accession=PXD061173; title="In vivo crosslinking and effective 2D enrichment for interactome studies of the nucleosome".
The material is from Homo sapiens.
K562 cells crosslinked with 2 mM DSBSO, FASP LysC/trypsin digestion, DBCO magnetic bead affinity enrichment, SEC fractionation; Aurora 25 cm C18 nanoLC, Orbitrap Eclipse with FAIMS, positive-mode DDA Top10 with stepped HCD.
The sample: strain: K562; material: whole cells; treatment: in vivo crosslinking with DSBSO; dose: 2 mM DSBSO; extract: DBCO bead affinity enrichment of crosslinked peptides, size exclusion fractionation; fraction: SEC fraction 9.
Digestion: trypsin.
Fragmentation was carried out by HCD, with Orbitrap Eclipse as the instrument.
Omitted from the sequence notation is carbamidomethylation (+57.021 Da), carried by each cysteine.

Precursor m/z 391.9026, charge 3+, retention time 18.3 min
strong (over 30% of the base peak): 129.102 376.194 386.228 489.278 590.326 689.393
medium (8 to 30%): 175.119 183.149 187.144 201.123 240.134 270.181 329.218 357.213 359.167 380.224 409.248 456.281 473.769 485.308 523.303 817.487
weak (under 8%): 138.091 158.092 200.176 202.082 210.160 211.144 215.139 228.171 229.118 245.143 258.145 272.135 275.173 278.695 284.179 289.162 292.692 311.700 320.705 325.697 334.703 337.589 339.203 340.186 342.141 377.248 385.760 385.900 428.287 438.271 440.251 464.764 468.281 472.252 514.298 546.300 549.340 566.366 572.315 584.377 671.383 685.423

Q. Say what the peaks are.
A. 175.12 [y1 +R], 289.16 [y2 +N], 376.19 [y3 +S], 489.28 [y4 +I], 245.14 [y4++], 590.33 [y5 +T], 689.39 [y6 +V], 817.49 [y7 +K], 409.25 [y7++], 473.77 [y8++ +E], 523.30 [y9++ +V], 228.17 [b2 +KV], 357.21 [b3 +E], 485.31 [b4 +K], 584.38 [b5 +V], 292.69 [b5++], 685.42 [b6 +T], 158.09 [y1-NH3], 272.14 [y2-NH3], 359.17 [y3-NH3], 472.25 [y4-NH3], 572.32 [y5-H2O], 671.38 [y6-H2O], 464.76 [y8-H2O++], 514.30 [y9-H2O++], 210.16 [b2-H2O], 211.14 [b2-NH3], 339.20 [b3-H2O], 340.19 [b3-NH3], 468.28 [b4-NH3], 566.37 [b5-H2O], 284.18 [b5-NH3++], 334.70 [b6-NH3++], 200.18 [a2], 329.22 [a3], 385.90 [precursor-H2O+++], 386.23 [precursor-NH3+++], 187.14 [int. TI-CO], 201.12 [int. VT], 202.08 [int. SN], 215.14 [int. TI], 229.12 [int. VE], 240.13 [int. EK-H2O], 258.15 [int. EK], 456.28 [int. VEKV]

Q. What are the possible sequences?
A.
1. KVEKVTISNR | near certain, 99%

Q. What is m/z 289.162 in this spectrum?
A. mz=289.162; ion=y2; description=the last 2 residues (NR), charge 1+

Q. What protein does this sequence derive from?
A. Heat shock protein HSP 90-beta (HSP90AB1, P08238), residues 574 to 583 (not unique: other genes encoding it, 1).